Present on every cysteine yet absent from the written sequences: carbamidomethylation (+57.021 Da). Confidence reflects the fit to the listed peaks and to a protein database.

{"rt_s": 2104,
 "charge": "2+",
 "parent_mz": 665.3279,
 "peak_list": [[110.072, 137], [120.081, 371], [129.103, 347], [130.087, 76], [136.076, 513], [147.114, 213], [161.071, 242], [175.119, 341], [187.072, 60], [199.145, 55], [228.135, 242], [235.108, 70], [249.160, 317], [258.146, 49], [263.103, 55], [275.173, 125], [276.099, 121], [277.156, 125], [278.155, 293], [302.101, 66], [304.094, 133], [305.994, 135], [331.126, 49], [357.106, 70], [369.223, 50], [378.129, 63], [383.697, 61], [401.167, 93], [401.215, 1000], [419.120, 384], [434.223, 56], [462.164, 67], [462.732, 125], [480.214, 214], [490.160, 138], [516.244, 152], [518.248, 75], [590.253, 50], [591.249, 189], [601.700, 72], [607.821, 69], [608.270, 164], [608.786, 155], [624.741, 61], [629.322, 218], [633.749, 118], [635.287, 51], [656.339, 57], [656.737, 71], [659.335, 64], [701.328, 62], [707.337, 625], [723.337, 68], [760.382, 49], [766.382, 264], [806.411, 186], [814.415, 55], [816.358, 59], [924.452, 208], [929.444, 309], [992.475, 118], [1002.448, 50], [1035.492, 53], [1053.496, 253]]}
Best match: LYEGTHLDPER (99%)
Elemental formula: C58H88N16O20
Calculated monoisotopic mass: 1328.6361 Da
Precursor error: +3.9 ppm
Matched intensity: 44%
From protein: Cytochrome c oxidase assembly protein COX20, mitochondrial (COX20, Q5RI15)
Residues: 100-110
Precursor neutral mass: 1328.641 Da
Residues the ladder does not order: P9-E10
Explained peaks: 110.072 is H immonium; 136.076 is Y immonium; 175.119 is y1; 187.072 is int EG; 249.160 is a2; 277.156 is b2; 383.697 is y6++; 401.215 is y3; 434.223 is y7++; 462.732 is y8++; 516.244 is y4; 518.248 is y9-H2O++; 608.786 is y10++; 629.322 is y5; 701.328 is b6; 766.382 is y6; 814.415 is b7; 924.452 is y8; 929.444 is b8; 1035.492 is y9-H2O; 1053.496 is y9

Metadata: Biological source: Homo sapiens. The fragmentation method was HCD.